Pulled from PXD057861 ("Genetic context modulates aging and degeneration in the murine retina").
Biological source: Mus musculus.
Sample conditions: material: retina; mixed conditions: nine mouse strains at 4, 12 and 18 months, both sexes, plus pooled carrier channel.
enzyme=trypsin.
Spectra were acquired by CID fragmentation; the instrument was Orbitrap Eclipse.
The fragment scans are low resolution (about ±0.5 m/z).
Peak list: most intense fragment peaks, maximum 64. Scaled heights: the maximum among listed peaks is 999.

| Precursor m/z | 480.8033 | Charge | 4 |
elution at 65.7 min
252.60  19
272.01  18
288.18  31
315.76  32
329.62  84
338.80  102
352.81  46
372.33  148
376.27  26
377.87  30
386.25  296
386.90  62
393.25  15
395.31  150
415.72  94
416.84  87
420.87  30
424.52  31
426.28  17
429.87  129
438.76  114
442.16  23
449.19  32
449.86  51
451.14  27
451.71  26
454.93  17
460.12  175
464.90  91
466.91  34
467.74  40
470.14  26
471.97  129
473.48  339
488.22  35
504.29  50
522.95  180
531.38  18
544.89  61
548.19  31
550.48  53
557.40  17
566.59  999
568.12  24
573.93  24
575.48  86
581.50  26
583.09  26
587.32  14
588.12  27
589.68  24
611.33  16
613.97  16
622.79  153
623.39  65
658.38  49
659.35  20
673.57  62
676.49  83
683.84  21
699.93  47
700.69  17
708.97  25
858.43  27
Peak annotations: 566.59 -> y7²⁺, 522.95 -> y6²⁺, 622.79 -> y8²⁺, 395.31 -> b5²⁺, 429.87 -> b6-H2O²⁺, 438.76 -> b6²⁺, 338.80 -> b4²⁺, 415.72 -> y8³⁺, 575.48 -> b3, 676.49 -> b4, 673.57 -> y9²⁺, 504.29 -> b2, 376.27 -> b1, 708.97 -> y10²⁺
Likeliest peptide: [TMTpro]-AQATISVLQK[TMTpro]PR
Certainty: 99%
Modified residues: a TMTpro tag on the N-terminus and a TMTpro tag on K10; Chemical formula: C73[13C]14H152N20[15N]4O23; Error: +1.4 ppm; Share of listed intensity explained: 46%; Bond coverage: 6 of 11; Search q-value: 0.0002; Source protein: Neuroplastin (Nptn, P97300); Residues: 138-149; Order taken from the database: V7-R12